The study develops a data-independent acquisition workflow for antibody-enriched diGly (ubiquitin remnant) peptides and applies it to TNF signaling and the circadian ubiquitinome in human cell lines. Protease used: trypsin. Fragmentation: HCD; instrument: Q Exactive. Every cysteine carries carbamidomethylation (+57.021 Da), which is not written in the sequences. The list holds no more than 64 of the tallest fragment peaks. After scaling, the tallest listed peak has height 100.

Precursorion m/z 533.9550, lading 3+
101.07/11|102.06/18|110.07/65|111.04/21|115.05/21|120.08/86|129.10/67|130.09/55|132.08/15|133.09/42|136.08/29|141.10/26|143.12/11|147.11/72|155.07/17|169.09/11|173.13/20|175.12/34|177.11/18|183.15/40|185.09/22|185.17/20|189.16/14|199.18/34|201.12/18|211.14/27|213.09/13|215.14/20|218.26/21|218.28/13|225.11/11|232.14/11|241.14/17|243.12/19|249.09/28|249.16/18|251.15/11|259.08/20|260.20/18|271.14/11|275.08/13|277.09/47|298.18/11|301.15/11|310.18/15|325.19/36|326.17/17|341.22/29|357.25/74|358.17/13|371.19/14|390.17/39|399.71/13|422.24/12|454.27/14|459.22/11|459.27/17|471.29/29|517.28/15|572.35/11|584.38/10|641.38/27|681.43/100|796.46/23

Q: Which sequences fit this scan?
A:
1. M(+15.99)EIATK(+114.04)DPLNPIK [0.99]

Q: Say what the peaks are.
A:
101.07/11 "none"|102.06/18 "immonium E"|110.07/65 "none"|111.04/21 "none"|115.05/21 "none"|120.08/86 "none"|129.10/67 "y1-H2O"|130.09/55 "y1-NH3"|132.08/15 "none"|133.09/42 "none"|136.08/29 "none"|141.10/26 "none"|143.12/11 "none"|147.11/72 "y1"|155.07/17 "none"|169.09/11 "none"|173.13/20 "none"|175.12/34 "none"|177.11/18 "none"|183.15/40 "none"|185.09/22 "none"|185.17/20 "none"|189.16/14 "none"|199.18/34 "none"|201.12/18 "none"|211.14/27 "none"|213.09/13 "b2-CH4SO"|215.14/20 "none"|218.26/21 "none"|218.28/13 "none"|225.11/11 "none"|232.14/11 "none"|241.14/17 "none"|243.12/19 "none"|249.09/28 "a2"|249.16/18 "none"|251.15/11 "none"|259.08/20 "b2-H2O"|260.20/18 "y2"|271.14/11 "none"|275.08/13 "none"|277.09/47 "b2"|298.18/11 "none"|301.15/11 "none"|310.18/15 "none"|325.19/36 "int(PLN)"|326.17/17 "b3-CH4SO"|341.22/29 "y6 2+"|357.25/74 "y3"|358.17/13 "none"|371.19/14 "none"|390.17/39 "b3"|399.71/13 "none"|422.24/12 "int(PLNP)"|454.27/14 "y4-NH3"|459.22/11 "int(TK(+114.04)D)"|459.27/17 "none"|471.29/29 "y4"|517.28/15 "none"|572.35/11 "none"|584.38/10 "y5"|641.38/27 "none"|681.43/100 "y6"|796.46/23 "y7"

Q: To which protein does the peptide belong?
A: Inorganic pyrophosphatase (PPA1, Q15181), residues 58 to 70.

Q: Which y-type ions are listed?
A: y1, y2, y3, y4, y5, y6 and y7.

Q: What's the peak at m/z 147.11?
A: The ion y1 gives the peak at m/z 147.11; it corresponds to the last residue (K), charge 1+.